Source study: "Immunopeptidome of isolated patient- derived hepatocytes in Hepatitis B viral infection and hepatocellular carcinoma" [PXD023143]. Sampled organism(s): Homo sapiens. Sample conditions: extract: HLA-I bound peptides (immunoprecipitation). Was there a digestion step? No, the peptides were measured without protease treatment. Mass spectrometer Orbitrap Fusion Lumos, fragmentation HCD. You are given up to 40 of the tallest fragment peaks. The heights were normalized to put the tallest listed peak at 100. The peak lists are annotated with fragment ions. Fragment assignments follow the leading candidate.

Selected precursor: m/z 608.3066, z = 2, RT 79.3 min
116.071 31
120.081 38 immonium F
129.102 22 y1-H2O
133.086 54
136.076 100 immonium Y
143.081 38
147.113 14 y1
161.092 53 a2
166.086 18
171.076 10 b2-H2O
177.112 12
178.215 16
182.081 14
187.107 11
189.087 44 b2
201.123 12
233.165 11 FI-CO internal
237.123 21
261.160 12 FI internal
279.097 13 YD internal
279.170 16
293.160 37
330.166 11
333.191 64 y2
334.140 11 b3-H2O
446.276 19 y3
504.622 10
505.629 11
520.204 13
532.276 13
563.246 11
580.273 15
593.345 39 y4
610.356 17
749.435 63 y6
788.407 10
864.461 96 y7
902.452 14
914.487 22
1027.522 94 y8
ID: STYDGVFIWK (99%)
Formula: C59H82N12O16; Theoretical neutral mass: 1214.5972 Da; Precursor error: +1.2 ppm; Explained intensity: 62%; Cleavages seen: 7 of 9; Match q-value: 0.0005; Measured neutral mass: 1214.599 Da; Residues the ladder does not order: S1-T2, G5-V6